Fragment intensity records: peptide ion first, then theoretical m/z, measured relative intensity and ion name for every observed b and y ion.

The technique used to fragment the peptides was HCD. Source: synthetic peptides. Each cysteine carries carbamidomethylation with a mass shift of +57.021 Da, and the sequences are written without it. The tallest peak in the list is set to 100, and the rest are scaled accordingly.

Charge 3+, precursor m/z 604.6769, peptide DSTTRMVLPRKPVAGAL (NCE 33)
	m/z 132.102 rel_int 100 id y1
	m/z 203.066 rel_int 8 id b2
	m/z 203.139 rel_int 32 id y2
	m/z 260.160 rel_int 6 id y3
	m/z 281.135 rel_int 3 id b5 2+
	m/z 331.198 rel_int 3 id y4
	m/z 346.655 rel_int 4 id b6 2+
	m/z 396.189 rel_int 3 id b7 2+
	m/z 452.731 rel_int 2 id b8 2+
	m/z 454.787 rel_int 2 id y9 2+
	m/z 511.329 rel_int 2 id y10 2+
	m/z 527.319 rel_int 3 id y6
	m/z 561.263 rel_int 9 id b5
	m/z 579.308 rel_int 6 id b10 2+
	m/z 643.356 rel_int 14 id b11 2+
	m/z 692.303 rel_int 15 id b6
	m/z 741.417 rel_int 24 id b13 2+
	m/z 776.935 rel_int 26 id b14 2+
	m/z 791.372 rel_int 16 id b7
	m/z 805.446 rel_int 52 id b15 2+
	m/z 840.964 rel_int 39 id b16 2+
	m/z 904.456 rel_int 8 id b8
	m/z 908.568 rel_int 4 id y9

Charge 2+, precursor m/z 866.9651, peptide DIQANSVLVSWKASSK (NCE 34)
	m/z 147.113 rel_int 17 id y1
	m/z 229.118 rel_int 57 id b2
	m/z 234.145 rel_int 17 id y2
	m/z 321.177 rel_int 27 id y3
	m/z 357.177 rel_int 91 id b3
	m/z 392.214 rel_int 47 id y4
	m/z 428.214 rel_int 34 id b4
	m/z 503.290 rel_int 4 id y9 2+
	m/z 520.309 rel_int 50 id y5
	m/z 542.257 rel_int 7 id b5
	m/z 629.289 rel_int 15 id b6
	m/z 653.362 rel_int 4 id y12 2+
	m/z 706.388 rel_int 33 id y6
	m/z 728.357 rel_int 7 id b7
	m/z 752.910 rel_int 5 id y14 2+
	m/z 793.420 rel_int 100 id y7
	m/z 892.489 rel_int 57 id y8
	m/z 940.510 rel_int 3 id b9
	m/z 1005.573 rel_int 76 id y9
	m/z 1104.641 rel_int 22 id y10
	m/z 1191.673 rel_int 29 id y11
	m/z 1305.716 rel_int 42 id y12
	m/z 1376.753 rel_int 27 id y13
	m/z 1504.812 rel_int 5 id y14

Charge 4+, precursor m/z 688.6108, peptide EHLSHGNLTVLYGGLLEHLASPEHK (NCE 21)
	m/z 147.113 rel_int 4 id y1
	m/z 267.109 rel_int 5 id b2
	m/z 284.172 rel_int 5 id y2
	m/z 380.193 rel_int 3 id b3
	m/z 388.178 rel_int 6 id b7 2+
	m/z 444.720 rel_int 18 id b8 2+
	m/z 459.743 rel_int 1 id y8 2+
	m/z 495.244 rel_int 34 id b9 2+
	m/z 510.267 rel_int 4 id y4
	m/z 517.604 rel_int 7 id y14 3+
	m/z 524.265 rel_int 2 id y9 2+
	m/z 531.279 rel_int 2 id b15 3+
	m/z 544.778 rel_int 40 id b10 2+
	m/z 555.298 rel_int 10 id y15 3+
	m/z 580.807 rel_int 3 id y10 2+
	m/z 588.321 rel_int 8 id y16 3+
	m/z 597.299 rel_int 6 id y5
	m/z 601.320 rel_int 50 id b11 2+
	m/z 622.004 rel_int 4 id y17 3+
	m/z 637.349 rel_int 2 id y11 2+
	m/z 657.674 rel_int 2 id b18 3+
	m/z 665.859 rel_int 18 id y12 2+
	m/z 668.336 rel_int 7 id y6
	m/z 682.852 rel_int 25 id b12 2+
	m/z 694.370 rel_int 80 id y13 2+
	m/z 695.369 rel_int 27 id b19 3+
	m/z 711.362 rel_int 9 id b13 2+
	m/z 739.873 rel_int 3 id b14 2+
	m/z 775.348 rel_int 2 id b7
	m/z 775.902 rel_int 100 id y14 2+
	m/z 780.410 rel_int 4 id b22 3+
	m/z 781.420 rel_int 4 id y7
	m/z 791.417 rel_int 8 id y22 3+
	m/z 796.415 rel_int 2 id b15 2+
	m/z 823.424 rel_int 5 id b23 3+
	m/z 829.111 rel_int 10 id y23 3+
	m/z 832.444 rel_int 67 id y15 2+
	m/z 881.978 rel_int 29 id y16 2+
	m/z 888.432 rel_int 3 id b8
	m/z 917.478 rel_int 1 id b17 2+
	m/z 918.479 rel_int 2 id y8
	m/z 932.502 rel_int 16 id y17 2+
	m/z 989.044 rel_int 3 id y18 2+
	m/z 1042.550 rel_int 1 id b19 2+
	m/z 1088.548 rel_int 5 id b10
	m/z 1121.584 rel_int 1 id b21 2+
	m/z 1201.632 rel_int 3 id b11

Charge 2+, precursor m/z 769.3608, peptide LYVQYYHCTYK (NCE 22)
	m/z 147.113 rel_int 9 id y1
	m/z 277.155 rel_int 64 id b2
	m/z 310.176 rel_int 8 id y2
	m/z 376.223 rel_int 19 id b3
	m/z 411.224 rel_int 6 id y3
	m/z 504.282 rel_int 12 id b4
	m/z 517.724 rel_int 1 id y7 2+
	m/z 571.254 rel_int 19 id y4
	m/z 581.753 rel_int 22 id y8 2+
	m/z 614.776 rel_int 2 id b9 2+
	m/z 631.287 rel_int 100 id y9 2+
	m/z 667.345 rel_int 11 id b5
	m/z 708.313 rel_int 24 id y5
	m/z 712.819 rel_int 32 id y10 2+
	m/z 830.408 rel_int 5 id b6
	m/z 871.377 rel_int 33 id y6
	m/z 967.467 rel_int 10 id b7
	m/z 1034.440 rel_int 36 id y7
	m/z 1127.498 rel_int 3 id b8
	m/z 1162.499 rel_int 33 id y8
	m/z 1228.546 rel_int 5 id b9
	m/z 1261.567 rel_int 21 id y9
	m/z 1391.609 rel_int 6 id b10

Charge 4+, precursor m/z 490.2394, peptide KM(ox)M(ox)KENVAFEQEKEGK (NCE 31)
	m/z 147.113 rel_int 14 id y1
	m/z 204.134 rel_int 51 id y2
	m/z 231.140 rel_int 6 id y4 2+
	m/z 276.138 rel_int 7 id b2
	m/z 295.661 rel_int 2 id y5 2+
	m/z 333.177 rel_int 22 id y3
	m/z 340.659 rel_int 12 id b5 2+
	m/z 359.690 rel_int 8 id y6 2+
	m/z 388.868 rel_int 1 id y10 3+
	m/z 397.680 rel_int 12 id b6 2+
	m/z 414.195 rel_int 2 id b10 3+
	m/z 423.173 rel_int 7 id b3
	m/z 424.211 rel_int 12 id y7 2+
	m/z 447.215 rel_int 18 id b7 2+
	m/z 461.272 rel_int 28 id y4
	m/z 482.733 rel_int 31 id b8 2+
	m/z 497.746 rel_int 60 id y8 2+
	m/z 512.595 rel_int 3 id y13 3+
	m/z 533.264 rel_int 100 id y9 2+
	m/z 551.268 rel_int 5 id b4
	m/z 556.267 rel_int 25 id b9 2+
	m/z 561.607 rel_int 7 id y14 3+
	m/z 582.798 rel_int 16 id y10 2+
	m/z 585.608 rel_int 6 id b14 3+
	m/z 590.314 rel_int 36 id y5
	m/z 604.615 rel_int 7 id b15 3+
	m/z 610.618 rel_int 22 id y15 3+
	m/z 620.789 rel_int 15 id b10 2+
	m/z 639.820 rel_int 12 id y11 2+
	m/z 680.311 rel_int 5 id b5
	m/z 684.818 rel_int 4 id b11 2+
	m/z 704.341 rel_int 4 id y12 2+
	m/z 718.373 rel_int 17 id y6
	m/z 749.339 rel_int 5 id b12 2+
	m/z 768.389 rel_int 2 id y13 2+
	m/z 794.354 rel_int 2 id b6
	m/z 813.387 rel_int 2 id b13 2+
	m/z 847.416 rel_int 18 id y7
	m/z 893.422 rel_int 1 id b7
	m/z 964.459 rel_int 2 id b8
	m/z 994.484 rel_int 8 id y8
	m/z 1065.521 rel_int 5 id y9

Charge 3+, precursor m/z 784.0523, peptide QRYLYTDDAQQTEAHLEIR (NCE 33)
	m/z 175.119 rel_int 49 id y1
	m/z 288.203 rel_int 73 id y2
	m/z 484.762 rel_int 16 id y8 2+
	m/z 528.243 rel_int 26 id b8 2+
	m/z 530.330 rel_int 32 id y4
	m/z 561.314 rel_int 43 id b4
	m/z 667.389 rel_int 44 id y5
	m/z 724.378 rel_int 29 id b5
	m/z 738.426 rel_int 59 id y6
	m/z 742.344 rel_int 15 id b12 2+
	m/z 825.425 rel_int 20 id b6
	m/z 867.468 rel_int 48 id y7
	m/z 940.452 rel_int 33 id b7
	m/z 968.516 rel_int 100 id y8
	m/z 1055.479 rel_int 90 id b8
	m/z 1096.575 rel_int 47 id y9
	m/z 1126.516 rel_int 50 id b9
	m/z 1254.575 rel_int 44 id b10

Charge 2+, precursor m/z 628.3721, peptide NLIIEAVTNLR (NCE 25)
	m/z 175.119 rel_int 2 id y1
	m/z 228.134 rel_int 62 id b2
	m/z 288.203 rel_int 3 id y2
	m/z 341.218 rel_int 80 id b3
	m/z 401.725 rel_int 1 id y7 2+
	m/z 402.246 rel_int 6 id y3
	m/z 454.302 rel_int 10 id b4
	m/z 458.267 rel_int 2 id y8 2+
	m/z 503.294 rel_int 17 id y4
	m/z 514.809 rel_int 5 id y9 2+
	m/z 571.351 rel_int 1 id y10 2+
	m/z 583.345 rel_int 4 id b5
	m/z 602.362 rel_int 16 id y5
	m/z 654.382 rel_int 4 id b6
	m/z 673.399 rel_int 28 id y6
	m/z 753.451 rel_int 2 id b7
	m/z 802.442 rel_int 56 id y7
	m/z 854.498 rel_int 1 id b8
	m/z 915.526 rel_int 100 id y8
	m/z 968.541 rel_int 1 id b9
	m/z 1028.610 rel_int 39 id y9
	m/z 1081.625 rel_int 1 id b10